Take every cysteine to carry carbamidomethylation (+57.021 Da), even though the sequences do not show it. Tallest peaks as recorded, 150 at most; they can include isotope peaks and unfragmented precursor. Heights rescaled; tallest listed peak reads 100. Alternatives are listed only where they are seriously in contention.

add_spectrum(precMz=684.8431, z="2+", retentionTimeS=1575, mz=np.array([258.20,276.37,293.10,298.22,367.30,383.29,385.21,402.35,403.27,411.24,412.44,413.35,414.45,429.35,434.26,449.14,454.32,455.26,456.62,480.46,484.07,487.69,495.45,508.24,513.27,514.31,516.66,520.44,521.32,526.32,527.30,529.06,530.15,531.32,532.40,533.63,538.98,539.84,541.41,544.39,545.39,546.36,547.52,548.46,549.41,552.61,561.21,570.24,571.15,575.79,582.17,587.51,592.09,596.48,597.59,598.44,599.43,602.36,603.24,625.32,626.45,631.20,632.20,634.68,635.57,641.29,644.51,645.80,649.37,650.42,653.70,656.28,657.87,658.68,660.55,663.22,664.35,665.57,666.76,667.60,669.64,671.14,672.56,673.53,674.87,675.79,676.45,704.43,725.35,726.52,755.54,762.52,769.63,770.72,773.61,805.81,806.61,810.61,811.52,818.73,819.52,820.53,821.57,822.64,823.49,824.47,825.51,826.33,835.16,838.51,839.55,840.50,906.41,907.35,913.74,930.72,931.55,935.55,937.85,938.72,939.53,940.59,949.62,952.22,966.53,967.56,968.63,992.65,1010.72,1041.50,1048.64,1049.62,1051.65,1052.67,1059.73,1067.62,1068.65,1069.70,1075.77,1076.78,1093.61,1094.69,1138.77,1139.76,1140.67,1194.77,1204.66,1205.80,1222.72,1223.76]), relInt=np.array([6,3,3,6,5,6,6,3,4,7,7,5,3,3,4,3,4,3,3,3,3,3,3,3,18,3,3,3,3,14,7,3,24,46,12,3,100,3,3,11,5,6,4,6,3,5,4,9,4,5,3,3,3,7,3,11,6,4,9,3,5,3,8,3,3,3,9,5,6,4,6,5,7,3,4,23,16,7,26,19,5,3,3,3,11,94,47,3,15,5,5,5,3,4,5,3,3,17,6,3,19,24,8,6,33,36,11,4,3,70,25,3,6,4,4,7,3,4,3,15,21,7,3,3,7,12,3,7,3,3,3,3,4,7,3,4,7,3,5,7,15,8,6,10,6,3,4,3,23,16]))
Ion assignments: y2-H2O (258.20) | b2 (293.10) | y4 (434.26) | y5-H2O (513.27) | y5 (531.32) | y5 M+1 (532.40) | y9²⁺ (538.98) | y6-H2O (626.45) | y6 (644.51) | precursor-H2O²⁺ (675.79) | b5 (725.35) | b5 M+1 (726.52) | b6-H2O (820.53) | b6-H2O M+1 (821.57) | b6 (838.51) | b6 M+1 (839.55) | b7 (935.55) | b9 (1093.61) | b9 M+1 (1094.69) | b10-H2O (1204.66) | b10 (1222.72) | b10 M+1 (1223.76)
Hits:
  YEFRELPGTEK: almost certain
Calculated mass: 1367.6721 Da
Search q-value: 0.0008
Protein match: Glutamate synthase [NADPH] small chain (gltB, O34399)
Position in protein: 398-408
Neutral mass: 1367.672 Da
Stretches of unproven order: Y1-E2, F3-E5, G8-T9

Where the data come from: organism=Bacillus subtilis subsp. subtilis str. 168. Sample conditions: strain: 168 trp+; material: cells (intracellular proteins); extract: Lys-C digest; method: LTQ Orbitrap Elite, CID. Precursor fragmentation: CID. Fragment m/z values are accurate only to about 0.5.